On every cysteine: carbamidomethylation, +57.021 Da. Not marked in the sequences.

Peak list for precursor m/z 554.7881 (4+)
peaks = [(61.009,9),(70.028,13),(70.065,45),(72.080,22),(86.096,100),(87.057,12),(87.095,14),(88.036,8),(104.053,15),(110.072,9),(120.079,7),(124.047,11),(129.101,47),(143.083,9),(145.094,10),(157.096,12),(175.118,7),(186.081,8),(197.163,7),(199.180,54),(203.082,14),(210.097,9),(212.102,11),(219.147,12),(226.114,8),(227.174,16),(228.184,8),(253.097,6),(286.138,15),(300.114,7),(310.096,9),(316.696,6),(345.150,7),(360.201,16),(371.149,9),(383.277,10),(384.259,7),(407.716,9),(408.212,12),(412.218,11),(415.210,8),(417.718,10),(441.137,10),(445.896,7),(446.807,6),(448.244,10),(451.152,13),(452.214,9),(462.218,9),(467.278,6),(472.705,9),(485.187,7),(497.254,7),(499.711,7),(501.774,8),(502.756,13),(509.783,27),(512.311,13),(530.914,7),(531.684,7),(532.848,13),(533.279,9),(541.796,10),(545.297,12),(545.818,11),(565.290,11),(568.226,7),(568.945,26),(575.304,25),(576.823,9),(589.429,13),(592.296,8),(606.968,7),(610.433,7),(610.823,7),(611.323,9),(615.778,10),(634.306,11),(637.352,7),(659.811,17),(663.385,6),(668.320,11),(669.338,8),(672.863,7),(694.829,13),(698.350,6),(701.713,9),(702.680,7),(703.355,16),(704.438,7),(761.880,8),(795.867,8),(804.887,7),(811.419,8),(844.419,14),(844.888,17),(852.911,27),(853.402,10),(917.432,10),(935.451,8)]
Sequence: IIGVEPSDANAMALSLHHGQR - 99%
Mods: none
Formula: C94H154N30O30S
Monoisotopic mass: 2215.1168 Da
Error: +2.9 ppm
Share of listed intensity explained: 40%
Cleavages seen: 12 of 20
Precursor neutral mass: 2215.123 Da
Annotated peaks:
- immonium P, 70.065
- immonium V, 72.080
- immonium L/I, 86.096
- immonium M, 104.053
- immonium H, 110.072
- y1, 175.118
- a2, 199.180
- b2, 227.174
- internal GVE, 286.138
- y3, 360.201
- y7++, 417.718
- y4, 497.254
- y9++, 509.783
- b5, 512.311
- y16+++, 568.945
- y10++, 575.304
- y11++, 610.823
- y11++ isotope, 611.323
- y5, 634.306
- y13++, 703.355
- y15-NH3++, 795.867
- b8, 811.419
- y16++, 852.911
- y17++, 917.432

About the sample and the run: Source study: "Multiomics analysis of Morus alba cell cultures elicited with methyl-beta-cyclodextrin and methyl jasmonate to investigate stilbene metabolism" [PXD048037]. Sample origin: Morus alba. Sample conditions: material: suspension culture cells; extract: total protein, phenol extraction, tryptic digest. Protease: trypsin. Peptides were fragmented with CID and the spectra were recorded on 6550 iFunnel Q-TOF LC/MS.